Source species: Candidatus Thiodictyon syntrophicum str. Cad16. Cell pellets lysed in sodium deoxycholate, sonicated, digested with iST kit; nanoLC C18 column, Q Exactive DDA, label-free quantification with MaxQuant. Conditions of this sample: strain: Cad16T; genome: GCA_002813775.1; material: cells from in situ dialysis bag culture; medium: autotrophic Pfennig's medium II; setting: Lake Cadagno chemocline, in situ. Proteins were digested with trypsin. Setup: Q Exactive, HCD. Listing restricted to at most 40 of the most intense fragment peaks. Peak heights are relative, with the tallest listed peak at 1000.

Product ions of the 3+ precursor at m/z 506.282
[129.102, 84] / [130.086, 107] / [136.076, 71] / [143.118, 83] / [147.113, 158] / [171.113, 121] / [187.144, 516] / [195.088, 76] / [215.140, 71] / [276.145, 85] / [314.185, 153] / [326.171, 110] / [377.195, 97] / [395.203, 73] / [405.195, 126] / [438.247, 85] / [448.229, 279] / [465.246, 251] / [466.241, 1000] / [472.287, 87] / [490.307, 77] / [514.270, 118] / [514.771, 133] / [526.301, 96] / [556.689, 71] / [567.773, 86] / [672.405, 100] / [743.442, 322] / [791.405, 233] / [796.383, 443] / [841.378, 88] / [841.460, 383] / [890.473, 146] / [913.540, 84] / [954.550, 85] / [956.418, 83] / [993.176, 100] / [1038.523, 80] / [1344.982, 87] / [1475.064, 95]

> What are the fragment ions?
m/z 466.241: b5+
m/z 841.460: y7+
m/z 448.229: b5-H2O+
m/z 465.246: internal IDVH
m/z 791.405: b8+
m/z 147.113: y1+
m/z 314.185: y5++
m/z 890.473: b9+
m/z 514.771: b10++ 13C
m/z 514.270: b10++
m/z 326.171: internal PID
m/z 130.086: y1-NH3+
m/z 377.195: b4-H2O+
m/z 526.301: y9++
m/z 438.247: a5+
m/z 276.145: b3-H2O+
m/z 954.550: y8+
m/z 129.102: y1-H2O+
m/z 490.307: y4+
m/z 195.088: b2+
m/z 395.203: b4+

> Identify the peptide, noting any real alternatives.
HGVTAPIDVHLMVK
Estimated confidence: 0.99

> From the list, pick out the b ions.
b2, b4, b5, b8, b9 and b10.